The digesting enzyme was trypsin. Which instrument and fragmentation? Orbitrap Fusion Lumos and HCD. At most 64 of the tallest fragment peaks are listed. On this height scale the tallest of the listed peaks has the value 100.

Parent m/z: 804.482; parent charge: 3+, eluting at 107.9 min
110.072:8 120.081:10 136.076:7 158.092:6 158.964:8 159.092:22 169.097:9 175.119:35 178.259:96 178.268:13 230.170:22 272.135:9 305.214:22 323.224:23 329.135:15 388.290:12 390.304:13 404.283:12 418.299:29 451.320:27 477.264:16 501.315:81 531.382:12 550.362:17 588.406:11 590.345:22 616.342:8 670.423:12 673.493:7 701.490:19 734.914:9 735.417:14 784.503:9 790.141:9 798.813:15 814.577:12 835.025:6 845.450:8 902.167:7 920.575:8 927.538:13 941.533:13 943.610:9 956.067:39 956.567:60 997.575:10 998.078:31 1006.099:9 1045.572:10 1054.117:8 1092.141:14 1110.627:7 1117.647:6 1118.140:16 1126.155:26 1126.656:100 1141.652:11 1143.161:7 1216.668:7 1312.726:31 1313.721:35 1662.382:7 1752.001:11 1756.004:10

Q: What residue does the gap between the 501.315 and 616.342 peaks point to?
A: The residue matching the gap of 115.027 is aspartate (D), residue mass 115.027.

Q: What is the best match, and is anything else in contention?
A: [+304.2071]-LLGLLERPGLSLTQDVLNR
Confidence in the match: almost certain, 99%

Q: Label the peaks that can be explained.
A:
158.09,y1-NH3
175.12,y1
272.14,y2-NH3
305.21,whole tag
390.30,a1
418.30,b1
501.32,y4
531.38,b2
550.36,b7++
588.41,b3
616.34,y5
673.49,a4
701.49,b4
734.91,y13++
735.42,y13++ M+1
798.81,prec-NH3+++
814.58,b5
845.45,y7
943.61,b6
956.07,b15++
956.57,b15++ M+1
997.58,y18++
1045.57,y9
1312.73,y12
1313.72,y12 M+1

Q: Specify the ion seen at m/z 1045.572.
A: For m/z 1045.572, the assignment is y9: the last 9 residues (SLTQDVLNR), charge 1+.

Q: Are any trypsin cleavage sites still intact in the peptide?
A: It has none.